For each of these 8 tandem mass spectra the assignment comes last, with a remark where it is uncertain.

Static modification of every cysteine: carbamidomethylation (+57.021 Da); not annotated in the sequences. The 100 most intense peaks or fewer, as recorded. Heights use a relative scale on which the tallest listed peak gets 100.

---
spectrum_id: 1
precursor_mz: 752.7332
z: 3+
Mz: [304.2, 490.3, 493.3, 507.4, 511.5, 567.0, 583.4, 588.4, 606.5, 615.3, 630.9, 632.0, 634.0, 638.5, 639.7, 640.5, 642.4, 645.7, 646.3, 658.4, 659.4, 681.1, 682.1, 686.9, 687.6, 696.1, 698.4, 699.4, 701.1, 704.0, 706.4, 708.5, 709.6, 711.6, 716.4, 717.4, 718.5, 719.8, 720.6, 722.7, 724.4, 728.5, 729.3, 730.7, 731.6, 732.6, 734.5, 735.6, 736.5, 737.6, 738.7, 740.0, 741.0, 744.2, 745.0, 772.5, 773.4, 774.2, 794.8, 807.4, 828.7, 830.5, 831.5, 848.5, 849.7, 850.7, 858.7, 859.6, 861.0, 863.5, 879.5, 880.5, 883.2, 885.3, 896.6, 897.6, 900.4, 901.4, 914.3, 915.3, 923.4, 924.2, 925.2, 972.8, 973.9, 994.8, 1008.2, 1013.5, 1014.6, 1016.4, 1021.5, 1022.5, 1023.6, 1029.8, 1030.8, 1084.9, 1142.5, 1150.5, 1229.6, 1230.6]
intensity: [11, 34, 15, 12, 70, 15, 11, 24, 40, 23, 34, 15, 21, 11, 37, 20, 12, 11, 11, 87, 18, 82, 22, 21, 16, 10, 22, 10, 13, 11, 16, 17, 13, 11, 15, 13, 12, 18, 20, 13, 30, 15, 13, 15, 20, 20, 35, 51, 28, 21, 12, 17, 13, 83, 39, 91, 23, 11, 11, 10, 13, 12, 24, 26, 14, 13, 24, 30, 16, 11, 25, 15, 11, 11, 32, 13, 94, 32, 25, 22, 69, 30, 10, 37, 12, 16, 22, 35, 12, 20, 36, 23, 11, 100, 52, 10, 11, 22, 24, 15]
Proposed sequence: VVNVQENIPIEPSEPEVVHK [99%]
Molecular formula: C100H162N26O33; Error: -0.9 ppm; Bonds covered: 7 of 19; Observed mass: 2255.178 Da; Order not shown by the fragments: Q5-I8, P9-I10, P12-E14, P15-K20
Identified fragments: 708.5 y6, 1021.5 y9, 511.5 y9++, 1150.5 y10, 681.1 y12++, 923.4 y16++, 972.8 y17++, 1029.8 y18++, 896.6 b8, 897.6 b8 13C, 1022.5 y9 13C

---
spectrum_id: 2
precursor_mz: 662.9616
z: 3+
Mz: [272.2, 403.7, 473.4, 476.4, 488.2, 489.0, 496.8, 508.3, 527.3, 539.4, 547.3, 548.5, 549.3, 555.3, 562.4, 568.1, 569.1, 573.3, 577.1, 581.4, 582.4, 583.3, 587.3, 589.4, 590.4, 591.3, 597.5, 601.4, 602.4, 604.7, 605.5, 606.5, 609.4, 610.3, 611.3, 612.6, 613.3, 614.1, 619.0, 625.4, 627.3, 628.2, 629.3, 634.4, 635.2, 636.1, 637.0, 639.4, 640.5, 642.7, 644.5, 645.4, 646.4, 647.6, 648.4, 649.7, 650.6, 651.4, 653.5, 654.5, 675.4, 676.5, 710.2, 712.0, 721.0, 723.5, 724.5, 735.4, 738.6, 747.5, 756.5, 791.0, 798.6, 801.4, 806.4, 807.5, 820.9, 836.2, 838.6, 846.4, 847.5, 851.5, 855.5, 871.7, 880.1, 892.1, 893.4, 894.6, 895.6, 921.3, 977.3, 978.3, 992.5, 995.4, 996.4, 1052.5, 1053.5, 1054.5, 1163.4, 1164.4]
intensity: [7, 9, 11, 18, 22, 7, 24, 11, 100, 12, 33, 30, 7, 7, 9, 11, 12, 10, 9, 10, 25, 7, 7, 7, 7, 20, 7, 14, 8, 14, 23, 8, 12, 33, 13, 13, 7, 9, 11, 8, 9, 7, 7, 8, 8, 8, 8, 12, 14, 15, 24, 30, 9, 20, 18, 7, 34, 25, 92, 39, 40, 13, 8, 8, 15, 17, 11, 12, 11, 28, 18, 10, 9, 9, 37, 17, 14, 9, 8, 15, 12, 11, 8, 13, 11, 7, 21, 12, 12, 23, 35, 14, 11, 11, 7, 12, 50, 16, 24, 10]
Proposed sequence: EDFYHTAMWMQASLEK [99%]
Molecular formula: C89H127N21O27S2; Error: -1.1 ppm; Bonds covered: 8 of 15; Observed mass: 1985.863 Da; Order not shown by the fragments: E1-F3, H5-A7, S13-K16
Identified fragments: 476.4 y4, 547.3 y5, 675.4 y6, 806.4 y7, 992.5 y8, 496.8 y8++, 562.4 y9++, 798.6 y13++, 555.3 b4, 995.4 b8, 591.3 b9++, 721.0 b11++, 756.5 b12++, 846.4 b7-H2O, 712.0 b11-H2O++, 676.5 y6 13C, 807.5 y7 13C, 996.4 b8 13C

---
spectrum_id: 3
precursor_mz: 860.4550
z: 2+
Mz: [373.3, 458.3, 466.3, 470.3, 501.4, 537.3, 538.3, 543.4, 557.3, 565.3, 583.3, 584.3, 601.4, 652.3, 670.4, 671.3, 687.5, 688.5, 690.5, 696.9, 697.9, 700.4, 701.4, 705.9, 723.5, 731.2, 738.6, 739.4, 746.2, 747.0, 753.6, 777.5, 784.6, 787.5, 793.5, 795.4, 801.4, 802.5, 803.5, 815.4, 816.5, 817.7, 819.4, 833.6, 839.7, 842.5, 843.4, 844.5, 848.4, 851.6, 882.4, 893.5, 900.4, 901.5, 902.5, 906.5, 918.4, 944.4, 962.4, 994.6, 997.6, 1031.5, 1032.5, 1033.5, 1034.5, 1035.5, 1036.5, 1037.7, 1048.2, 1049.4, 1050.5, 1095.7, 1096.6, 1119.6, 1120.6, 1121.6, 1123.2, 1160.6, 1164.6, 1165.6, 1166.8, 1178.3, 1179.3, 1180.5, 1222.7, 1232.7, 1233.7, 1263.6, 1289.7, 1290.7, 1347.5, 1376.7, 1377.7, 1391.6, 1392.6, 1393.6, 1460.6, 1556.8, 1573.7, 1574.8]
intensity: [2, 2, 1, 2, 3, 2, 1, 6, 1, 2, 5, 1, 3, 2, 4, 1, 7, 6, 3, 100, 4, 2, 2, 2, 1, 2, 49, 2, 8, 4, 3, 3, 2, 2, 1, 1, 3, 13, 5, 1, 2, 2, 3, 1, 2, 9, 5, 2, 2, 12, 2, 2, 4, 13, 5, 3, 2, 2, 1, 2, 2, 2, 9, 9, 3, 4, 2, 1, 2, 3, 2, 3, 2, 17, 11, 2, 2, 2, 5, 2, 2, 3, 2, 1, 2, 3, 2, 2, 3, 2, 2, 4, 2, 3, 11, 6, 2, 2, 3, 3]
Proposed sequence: LTESGLSMVDWQLLK [99%]
Molecular formula: C77H126N18O24S; Error: +2.4 ppm; Bonds covered: 11 of 14; Observed mass: 1718.895 Da; Order not shown by the fragments: L1-T2, Q12-L14
Identified fragments: 501.4 y4, 687.5 y5, 802.5 y6, 901.5 y7, 1032.5 y8, 1119.6 y9, 1232.7 y10, 1289.7 y11, 1376.7 y12, 753.6 y13++, 601.4 b6, 819.4 b8, 1033.5 b10, 1573.7 b14, 583.3 b6-H2O, 801.4 b8-H2O, 900.4 b9-H2O, 851.6 precursor-H2O++, 584.3 b6-H2O 13C, 803.5 y6 13C, 902.5 y7 13C, 1034.5 b10 13C, 1120.6 y9 13C, 1233.7 y10 13C, 1290.7 y11 13C, 1377.7 y12 13C, 1574.8 b14 13C

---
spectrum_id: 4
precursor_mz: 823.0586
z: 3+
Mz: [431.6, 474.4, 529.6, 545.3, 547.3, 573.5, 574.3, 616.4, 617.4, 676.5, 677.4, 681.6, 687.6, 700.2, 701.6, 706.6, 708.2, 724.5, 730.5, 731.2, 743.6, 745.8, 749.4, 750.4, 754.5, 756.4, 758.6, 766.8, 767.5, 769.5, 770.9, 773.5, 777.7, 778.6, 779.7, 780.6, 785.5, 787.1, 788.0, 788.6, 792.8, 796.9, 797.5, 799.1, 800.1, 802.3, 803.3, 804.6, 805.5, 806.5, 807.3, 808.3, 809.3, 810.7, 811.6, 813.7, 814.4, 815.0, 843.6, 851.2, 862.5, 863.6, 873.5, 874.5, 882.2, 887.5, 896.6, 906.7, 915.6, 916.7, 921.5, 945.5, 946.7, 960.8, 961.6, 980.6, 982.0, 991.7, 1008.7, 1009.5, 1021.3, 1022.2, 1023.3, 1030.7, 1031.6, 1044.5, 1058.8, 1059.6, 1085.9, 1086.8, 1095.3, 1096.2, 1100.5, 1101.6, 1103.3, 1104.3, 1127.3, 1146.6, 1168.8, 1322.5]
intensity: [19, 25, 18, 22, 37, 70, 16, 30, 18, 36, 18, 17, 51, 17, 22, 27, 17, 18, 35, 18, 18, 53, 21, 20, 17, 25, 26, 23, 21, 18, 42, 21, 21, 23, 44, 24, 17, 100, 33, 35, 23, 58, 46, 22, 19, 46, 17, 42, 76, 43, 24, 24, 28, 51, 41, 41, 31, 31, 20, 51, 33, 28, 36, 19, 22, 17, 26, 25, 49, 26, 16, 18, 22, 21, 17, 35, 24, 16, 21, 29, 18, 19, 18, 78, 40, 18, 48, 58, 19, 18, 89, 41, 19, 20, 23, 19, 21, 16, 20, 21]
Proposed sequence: MFETEEKPNTDSPVWEKPFR [99%]
Molecular formula: C111H163N27O35S; Error: +0.6 ppm; Bonds covered: 12 of 19; Observed mass: 2466.154 Da; Order not shown by the fragments: T4-E5, P8-N9, T10-D11, P13-V14, K17-R20
Identified fragments: 547.3 y4, 676.5 y5, 862.5 y6, 1058.8 y8, 573.5 y9++, 681.6 y11++, 787.1 y13++, 851.2 y14++, 915.6 y15++, 1030.7 y17++, 687.6 y17+++, 1095.3 y18++, 730.5 y18+++, 1168.8 y19++, 779.7 y19+++, 1322.5 b11, 896.6 b15++, 677.4 y5 13C

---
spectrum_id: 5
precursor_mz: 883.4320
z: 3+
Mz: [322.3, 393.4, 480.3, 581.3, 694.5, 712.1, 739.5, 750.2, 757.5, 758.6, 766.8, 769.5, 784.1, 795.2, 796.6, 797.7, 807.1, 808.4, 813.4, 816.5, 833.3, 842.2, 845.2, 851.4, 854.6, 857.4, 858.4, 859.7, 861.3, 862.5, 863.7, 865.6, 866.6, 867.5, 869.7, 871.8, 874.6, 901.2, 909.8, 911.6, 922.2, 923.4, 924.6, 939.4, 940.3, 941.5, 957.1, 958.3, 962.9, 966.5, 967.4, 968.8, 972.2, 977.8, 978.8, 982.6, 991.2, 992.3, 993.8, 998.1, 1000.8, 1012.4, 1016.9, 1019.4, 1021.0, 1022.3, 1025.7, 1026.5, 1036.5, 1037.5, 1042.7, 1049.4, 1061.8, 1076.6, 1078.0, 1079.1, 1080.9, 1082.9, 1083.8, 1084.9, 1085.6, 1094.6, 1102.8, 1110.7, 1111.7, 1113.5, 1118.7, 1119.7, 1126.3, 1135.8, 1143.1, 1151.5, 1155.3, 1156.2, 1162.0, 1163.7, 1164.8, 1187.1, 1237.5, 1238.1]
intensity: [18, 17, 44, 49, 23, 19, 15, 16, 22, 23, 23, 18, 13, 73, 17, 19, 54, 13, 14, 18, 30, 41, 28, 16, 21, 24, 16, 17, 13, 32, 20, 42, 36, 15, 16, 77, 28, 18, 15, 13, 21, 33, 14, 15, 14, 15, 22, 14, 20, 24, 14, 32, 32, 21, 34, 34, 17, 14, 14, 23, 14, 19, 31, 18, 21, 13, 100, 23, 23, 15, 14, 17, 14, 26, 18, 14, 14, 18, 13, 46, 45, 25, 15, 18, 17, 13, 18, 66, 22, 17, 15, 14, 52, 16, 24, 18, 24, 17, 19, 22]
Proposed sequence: GTVAFDDFIQCCVVLQTLTSAFR [99%]
Molecular formula: C117H182N30O36S2; Error: -1.2 ppm; Bonds covered: 12 of 22; Observed mass: 2647.274 Da; Order not shown by the fragments: G1-D7, F8-I9, C11-V13, F22-R23
Identified fragments: 322.3 y2, 393.4 y3, 480.3 y4, 581.3 y5, 694.5 y6, 795.2 y7, 923.4 y8, 1036.5 y9, 1135.8 y10, 842.2 y14++, 972.2 y16++, 966.5 b9, 1094.6 b10, 757.5 b13++, 807.1 b14++, 1084.9 b19++, 1025.7 b18-H2O++, 1119.7 b20-H2O++, 1155.3 b21-H2O++, 924.6 y8 13C, 967.4 b9 13C, 1037.5 y9 13C

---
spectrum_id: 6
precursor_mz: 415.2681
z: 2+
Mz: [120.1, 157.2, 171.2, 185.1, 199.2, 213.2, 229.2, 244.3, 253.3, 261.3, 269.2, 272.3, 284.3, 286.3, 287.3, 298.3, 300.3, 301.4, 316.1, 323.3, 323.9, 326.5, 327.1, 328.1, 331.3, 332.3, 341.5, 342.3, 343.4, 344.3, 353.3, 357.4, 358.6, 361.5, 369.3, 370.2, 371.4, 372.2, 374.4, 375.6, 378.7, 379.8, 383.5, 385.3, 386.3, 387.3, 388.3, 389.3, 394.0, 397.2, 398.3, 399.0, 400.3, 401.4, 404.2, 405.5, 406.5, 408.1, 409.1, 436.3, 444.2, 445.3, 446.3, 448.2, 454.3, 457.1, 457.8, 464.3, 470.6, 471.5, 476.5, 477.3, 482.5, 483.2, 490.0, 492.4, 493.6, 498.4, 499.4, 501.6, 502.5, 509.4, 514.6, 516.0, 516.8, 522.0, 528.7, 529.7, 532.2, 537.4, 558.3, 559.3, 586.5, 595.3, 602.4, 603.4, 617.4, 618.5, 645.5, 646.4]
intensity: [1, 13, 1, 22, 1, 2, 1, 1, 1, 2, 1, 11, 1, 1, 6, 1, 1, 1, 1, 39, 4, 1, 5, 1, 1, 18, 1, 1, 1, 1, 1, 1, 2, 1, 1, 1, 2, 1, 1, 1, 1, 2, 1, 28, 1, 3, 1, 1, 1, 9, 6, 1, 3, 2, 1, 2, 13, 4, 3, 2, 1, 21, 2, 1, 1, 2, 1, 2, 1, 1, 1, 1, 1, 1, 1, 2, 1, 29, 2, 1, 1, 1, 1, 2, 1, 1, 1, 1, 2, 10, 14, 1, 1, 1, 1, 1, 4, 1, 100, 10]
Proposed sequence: ALFLIPR [65%]; or ALLFIPR [15%]
The evidence is split between these peptides.
Observed mass: 828.522 Da
Identified fragments (first sequence): 272.3 y2, 385.3 y3, 498.4 y4, 645.5 y5, 323.3 y5++, 379.8 y6++, 185.1 b2, 332.3 b3, 445.3 b4, 558.3 b5, 157.2 a2 or y1-H2O, 406.5 precursor-H2O++, 386.3 y3 13C, 446.3 b4 13C, 499.4 y4 13C, 559.3 b5 13C, 646.4 y5 13C

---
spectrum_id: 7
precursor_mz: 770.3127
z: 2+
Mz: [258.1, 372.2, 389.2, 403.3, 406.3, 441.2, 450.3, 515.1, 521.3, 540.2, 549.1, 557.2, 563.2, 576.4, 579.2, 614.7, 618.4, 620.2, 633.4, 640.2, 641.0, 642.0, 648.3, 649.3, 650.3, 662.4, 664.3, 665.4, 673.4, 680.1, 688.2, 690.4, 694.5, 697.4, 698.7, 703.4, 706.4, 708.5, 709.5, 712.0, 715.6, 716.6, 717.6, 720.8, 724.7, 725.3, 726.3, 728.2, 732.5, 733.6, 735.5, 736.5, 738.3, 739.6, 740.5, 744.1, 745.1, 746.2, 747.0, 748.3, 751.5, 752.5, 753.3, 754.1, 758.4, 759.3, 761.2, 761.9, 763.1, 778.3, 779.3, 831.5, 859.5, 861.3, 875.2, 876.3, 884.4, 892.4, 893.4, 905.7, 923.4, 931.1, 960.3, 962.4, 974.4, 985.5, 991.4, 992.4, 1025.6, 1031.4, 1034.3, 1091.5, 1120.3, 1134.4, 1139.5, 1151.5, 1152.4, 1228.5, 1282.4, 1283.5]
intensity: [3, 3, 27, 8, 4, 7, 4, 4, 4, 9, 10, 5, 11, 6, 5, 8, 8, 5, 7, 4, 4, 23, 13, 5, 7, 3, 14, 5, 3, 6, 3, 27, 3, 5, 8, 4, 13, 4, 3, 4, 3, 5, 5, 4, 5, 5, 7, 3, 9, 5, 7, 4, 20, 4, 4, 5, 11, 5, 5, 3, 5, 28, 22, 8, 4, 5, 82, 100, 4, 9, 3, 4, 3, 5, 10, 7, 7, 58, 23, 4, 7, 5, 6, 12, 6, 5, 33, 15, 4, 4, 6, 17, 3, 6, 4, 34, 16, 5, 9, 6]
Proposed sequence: CPMCVNNTCGQAK [99%]
Molecular formula: C58H98N20O21S4; Error: +0.7 ppm; Bonds covered: 9 of 12; Observed mass: 1538.611 Da; Order not shown by the fragments: G10-K13
Identified fragments: 403.3 y4, 563.2 y5, 664.3 y6, 778.3 y7, 892.4 y8, 991.4 y9, 1151.5 y10, 1282.4 y11, 642.0 y11++, 690.4 y12++, 258.1 b2, 389.2 b3, 549.1 b4, 648.3 b5, 876.3 b7, 974.4 y9-NH3, 960.3 b8-NH3, 1120.3 b9-NH3, 620.2 a5, 761.2 precursor-H2O++, 649.3 b5 13C, 665.4 y6 13C, 779.3 y7 13C, 893.4 y8 13C, 992.4 y9 13C, 1152.4 y10 13C, 1283.5 y11 13C

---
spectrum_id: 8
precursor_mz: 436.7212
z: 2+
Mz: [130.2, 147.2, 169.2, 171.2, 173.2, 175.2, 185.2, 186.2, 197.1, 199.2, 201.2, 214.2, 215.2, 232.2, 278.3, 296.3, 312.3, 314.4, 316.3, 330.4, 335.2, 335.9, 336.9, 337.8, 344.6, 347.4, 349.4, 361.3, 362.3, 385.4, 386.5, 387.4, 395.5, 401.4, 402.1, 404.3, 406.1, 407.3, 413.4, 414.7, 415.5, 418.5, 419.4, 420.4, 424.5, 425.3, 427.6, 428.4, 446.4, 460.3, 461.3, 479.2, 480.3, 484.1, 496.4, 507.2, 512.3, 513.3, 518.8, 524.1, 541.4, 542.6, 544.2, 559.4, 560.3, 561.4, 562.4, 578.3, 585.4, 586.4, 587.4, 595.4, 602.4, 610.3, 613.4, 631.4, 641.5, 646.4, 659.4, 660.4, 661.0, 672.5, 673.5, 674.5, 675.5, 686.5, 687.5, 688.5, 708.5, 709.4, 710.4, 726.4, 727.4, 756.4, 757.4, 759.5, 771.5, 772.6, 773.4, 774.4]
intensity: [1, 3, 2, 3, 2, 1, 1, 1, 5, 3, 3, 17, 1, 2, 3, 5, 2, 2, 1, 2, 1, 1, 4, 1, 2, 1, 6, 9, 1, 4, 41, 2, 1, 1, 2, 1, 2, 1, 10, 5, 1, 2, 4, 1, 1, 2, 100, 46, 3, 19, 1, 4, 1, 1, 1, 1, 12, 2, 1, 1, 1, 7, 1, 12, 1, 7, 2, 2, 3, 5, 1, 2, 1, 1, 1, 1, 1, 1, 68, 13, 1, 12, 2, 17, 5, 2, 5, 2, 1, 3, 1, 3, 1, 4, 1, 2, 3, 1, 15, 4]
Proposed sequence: VNFYAMK [99%]
Molecular formula: C41H61N9O10S; Error: +1.9 ppm; Bonds covered: 6 of 6; Observed mass: 871.428 Da; Order not shown by the fragments: none
Identified fragments: 147.2 y1, 278.3 y2, 349.4 y3, 512.3 y4, 659.4 y5, 773.4 y6, 214.2 b2, 361.3 b3, 726.4 b6, 756.4 y6-NH3, 197.1 b2-NH3, 709.4 b6-NH3, 427.6 precursor-H2O++, 362.3 b3 13C, 513.3 y4 13C, 660.4 y5 13C, 710.4 b6-NH3 13C, 727.4 b6 13C, 757.4 y6-NH3 13C, 774.4 y6 13C

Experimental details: Species of origin: Magallana gigas. The sample was digested using trypsin. Low-resolution MS/MS; allow 0.5 m/z on fragment masses.